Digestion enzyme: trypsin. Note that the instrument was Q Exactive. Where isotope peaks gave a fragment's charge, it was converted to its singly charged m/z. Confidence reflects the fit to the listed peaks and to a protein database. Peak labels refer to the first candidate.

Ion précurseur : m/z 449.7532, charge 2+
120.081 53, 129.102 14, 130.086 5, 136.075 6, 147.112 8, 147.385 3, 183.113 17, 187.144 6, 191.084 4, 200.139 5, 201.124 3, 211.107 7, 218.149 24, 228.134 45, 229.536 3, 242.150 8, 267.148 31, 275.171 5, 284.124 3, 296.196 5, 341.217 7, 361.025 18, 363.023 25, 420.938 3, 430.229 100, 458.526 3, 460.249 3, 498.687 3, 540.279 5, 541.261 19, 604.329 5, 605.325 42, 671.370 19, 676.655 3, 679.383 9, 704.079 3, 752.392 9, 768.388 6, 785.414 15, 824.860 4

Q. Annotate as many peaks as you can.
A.
147.112: y1
218.149: y2
430.229: y4
671.370: y6
785.414: y7
228.134: b2
341.217: b3
752.392: b7
129.102: y1-H2O
130.086: y1-NH3
201.124: y2-NH3
540.279: y5-H2O
541.261: y5-NH3
768.388: y7-NH3
211.107: b2-NH3
200.139: a2
242.150: internal LQ
284.124: internal PDA

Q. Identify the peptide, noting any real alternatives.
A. LNLQPDAK
Confidence: 0.99

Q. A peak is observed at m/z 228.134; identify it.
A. At m/z 228.134 the ion is b2, which denotes the first 2 residues (LN), charge 1+.

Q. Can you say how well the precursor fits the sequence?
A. The deviation from the calculated m/z of 449.7533 is -0.1 ppm.